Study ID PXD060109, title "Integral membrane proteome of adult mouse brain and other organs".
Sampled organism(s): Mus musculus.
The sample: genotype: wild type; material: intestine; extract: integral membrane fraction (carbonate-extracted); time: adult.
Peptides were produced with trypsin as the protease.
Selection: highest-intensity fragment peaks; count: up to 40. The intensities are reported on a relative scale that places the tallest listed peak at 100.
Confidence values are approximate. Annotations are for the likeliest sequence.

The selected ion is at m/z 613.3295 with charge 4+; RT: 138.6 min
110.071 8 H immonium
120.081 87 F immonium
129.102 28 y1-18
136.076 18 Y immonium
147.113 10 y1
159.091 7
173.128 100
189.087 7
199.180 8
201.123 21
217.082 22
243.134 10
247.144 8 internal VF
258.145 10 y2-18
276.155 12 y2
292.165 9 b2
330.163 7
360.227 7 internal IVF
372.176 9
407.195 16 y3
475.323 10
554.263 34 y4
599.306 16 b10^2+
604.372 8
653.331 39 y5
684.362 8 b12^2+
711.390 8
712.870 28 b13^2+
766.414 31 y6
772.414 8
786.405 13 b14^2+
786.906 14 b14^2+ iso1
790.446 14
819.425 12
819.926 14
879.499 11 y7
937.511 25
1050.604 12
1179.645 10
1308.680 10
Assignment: YKIPLHVDAC(+57.02)LGGFLIVFMEK
Probability: 0.99
PTMs: carbamidomethylation on C10; Molecular formula: C116H180N26O28S2; Monoisotopic mass: 2449.2902 Da; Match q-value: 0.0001; Organism: Mus musculus; Measured neutral mass: 2449.289 Da; Residues the ladder does not order: Y1-K2, I3-C10, L11-G12